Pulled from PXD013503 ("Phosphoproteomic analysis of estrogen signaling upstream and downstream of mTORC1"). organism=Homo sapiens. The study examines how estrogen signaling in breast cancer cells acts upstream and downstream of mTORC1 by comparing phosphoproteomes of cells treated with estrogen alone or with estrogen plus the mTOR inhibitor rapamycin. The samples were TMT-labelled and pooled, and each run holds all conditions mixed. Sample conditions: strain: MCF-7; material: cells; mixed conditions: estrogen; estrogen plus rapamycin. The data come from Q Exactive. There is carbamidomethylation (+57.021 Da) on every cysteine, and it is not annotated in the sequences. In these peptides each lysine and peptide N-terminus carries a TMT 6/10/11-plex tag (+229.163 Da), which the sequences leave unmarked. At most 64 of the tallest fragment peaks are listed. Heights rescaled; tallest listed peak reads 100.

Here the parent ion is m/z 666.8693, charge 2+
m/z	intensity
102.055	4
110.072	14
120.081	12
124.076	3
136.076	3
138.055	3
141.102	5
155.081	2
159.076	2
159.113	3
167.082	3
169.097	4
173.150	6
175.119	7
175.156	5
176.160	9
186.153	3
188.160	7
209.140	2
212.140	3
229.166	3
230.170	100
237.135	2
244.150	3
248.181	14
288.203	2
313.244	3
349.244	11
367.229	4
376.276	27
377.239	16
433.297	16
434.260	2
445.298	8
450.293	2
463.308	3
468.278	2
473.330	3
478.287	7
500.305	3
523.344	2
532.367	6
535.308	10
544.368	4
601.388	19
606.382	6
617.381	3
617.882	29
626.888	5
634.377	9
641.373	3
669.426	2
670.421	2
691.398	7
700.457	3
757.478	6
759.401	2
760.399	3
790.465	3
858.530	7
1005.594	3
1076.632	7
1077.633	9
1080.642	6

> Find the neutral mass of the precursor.
Taking the proton mass 1.00728 off the m/z and then multiplying by 2 gives 1331.724 Da.

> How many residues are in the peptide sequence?
8 amino acid residues.

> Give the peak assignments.
376.276 = y_1; 377.239 = b_1; 478.287 = b_2; 535.308 = b_3; 634.377 = b_4; 691.398 = b_5; 790.465 = b_6; 445.298 = y_2-H3PO4; 544.368 = y_3-H3PO4; 601.388 = y_4-H3PO4; 700.457 = y_5-H3PO4; 757.478 = y_6-H3PO4; 858.530 = y_7-H3PO4; 349.244 = a_1; 450.293 = a_2; 606.382 = a_4; 617.882 = parent-H3PO4++; 120.081 = imm. F; 230.170 = tag ion

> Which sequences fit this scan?
FTGVGVS[Phospho]K
P(correct): 90%

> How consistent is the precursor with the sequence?
Calculation gives m/z 666.8701, hence an error of -1.2 ppm.

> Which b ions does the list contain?
b1, b2, b3, b4, b5 and b6.

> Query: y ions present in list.
y1.